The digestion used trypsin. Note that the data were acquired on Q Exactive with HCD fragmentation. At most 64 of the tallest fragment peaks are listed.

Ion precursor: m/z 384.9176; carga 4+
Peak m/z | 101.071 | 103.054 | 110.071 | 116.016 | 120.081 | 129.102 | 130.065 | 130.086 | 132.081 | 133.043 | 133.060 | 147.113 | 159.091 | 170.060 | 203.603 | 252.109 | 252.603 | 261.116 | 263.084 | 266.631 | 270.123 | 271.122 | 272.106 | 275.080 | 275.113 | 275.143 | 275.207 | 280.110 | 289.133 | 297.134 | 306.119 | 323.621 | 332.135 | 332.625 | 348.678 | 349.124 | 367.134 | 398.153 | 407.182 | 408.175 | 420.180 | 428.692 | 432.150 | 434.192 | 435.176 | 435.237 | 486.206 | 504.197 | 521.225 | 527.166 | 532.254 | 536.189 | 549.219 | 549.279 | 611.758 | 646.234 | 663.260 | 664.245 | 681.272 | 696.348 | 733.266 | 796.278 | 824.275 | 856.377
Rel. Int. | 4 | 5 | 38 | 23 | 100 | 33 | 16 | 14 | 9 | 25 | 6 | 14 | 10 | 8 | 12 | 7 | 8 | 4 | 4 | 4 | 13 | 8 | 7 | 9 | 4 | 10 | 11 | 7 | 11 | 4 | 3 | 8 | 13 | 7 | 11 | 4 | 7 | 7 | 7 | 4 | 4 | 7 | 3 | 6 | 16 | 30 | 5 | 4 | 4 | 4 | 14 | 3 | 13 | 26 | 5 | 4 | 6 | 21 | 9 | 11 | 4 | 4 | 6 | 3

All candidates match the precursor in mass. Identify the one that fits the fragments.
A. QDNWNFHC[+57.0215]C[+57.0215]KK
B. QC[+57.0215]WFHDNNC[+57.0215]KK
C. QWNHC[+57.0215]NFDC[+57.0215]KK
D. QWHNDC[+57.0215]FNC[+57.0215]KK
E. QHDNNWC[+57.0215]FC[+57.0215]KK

D fits best.

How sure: 99%
Peak identities: 147.113 is y1, 275.207 is y2, 435.237 is y3, 549.279 is y4, 275.143 is y4²⁺, 696.348 is y5, 348.678 is y5²⁺, 856.377 is y6, 428.692 is y6²⁺, 486.206 is y7²⁺, 611.758 is y9²⁺, 408.175 is y9³⁺, 681.272 is b5, 129.102 is y1-H2O, 130.086 is y1-NH3, 532.254 is y4-NH3, 266.631 is y4-NH3²⁺, 420.180 is y6-NH3²⁺, 297.134 is b2-H2O, 434.192 is b3-H2O, 435.176 is b3-NH3, 549.219 is b4-NH3, 275.113 is b4-NH3²⁺, 663.260 is b5-H2O, 664.245 is b5-NH3, 332.135 is b5-H2O²⁺, 332.625 is b5-NH3²⁺, 824.275 is b6-NH3, 101.071 is a1, 252.109 is internal HN, 275.080 is internal NC[+57.0215], 289.133 is internal C[+57.0215]K, 367.134 is internal HND, 527.166 is internal HNDC[+57.0215], 110.071 is imm H, 120.081 is imm F, 133.043 is imm C(cam), 159.091 is imm W